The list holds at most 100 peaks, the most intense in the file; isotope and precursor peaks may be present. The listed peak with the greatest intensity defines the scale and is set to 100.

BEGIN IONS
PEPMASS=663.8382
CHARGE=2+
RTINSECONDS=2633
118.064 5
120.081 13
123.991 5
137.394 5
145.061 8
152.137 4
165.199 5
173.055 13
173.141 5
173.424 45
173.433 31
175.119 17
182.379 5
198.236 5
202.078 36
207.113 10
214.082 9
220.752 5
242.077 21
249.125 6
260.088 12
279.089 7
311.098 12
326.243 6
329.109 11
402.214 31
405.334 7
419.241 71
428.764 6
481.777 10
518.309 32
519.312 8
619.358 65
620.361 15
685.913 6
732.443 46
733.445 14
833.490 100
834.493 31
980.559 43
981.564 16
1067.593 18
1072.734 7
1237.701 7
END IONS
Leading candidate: DGSSFTLTVPFR 99%
Elemental formula: C60H91N15O19
Theoretical neutral mass: 1325.6616 Da
Error: +0.2 ppm
Bonds covered: 9 of 11
Residues whose order the peaks leave open: D1-G2, P10-F11
Explained peaks: 120.081: imm(F) | 145.061: a(2) | 173.055: b(2) | 175.119: y(1) | 242.077: b(3)-H2O | 249.125: int. FT | 260.088: b(3) | 329.109: b(4)-H2O | 402.214: y(3)-NH3 | 419.241: y(3) | 481.777: y(8)-H2O^2 | 518.309: y(4) | 519.312: y(4) isotope | 619.358: y(5) | 620.361: y(5) isotope | 732.443: y(6) | 733.445: y(6) isotope | 833.490: y(7) | 834.493: y(7) isotope | 980.559: y(8) | 981.564: y(8) isotope | 1067.593: y(9)

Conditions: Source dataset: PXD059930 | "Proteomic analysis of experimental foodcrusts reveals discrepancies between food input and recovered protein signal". The proteins underwent trypsin digestion. Note that the data were acquired on Orbitrap Fusion with HCD fragmentation.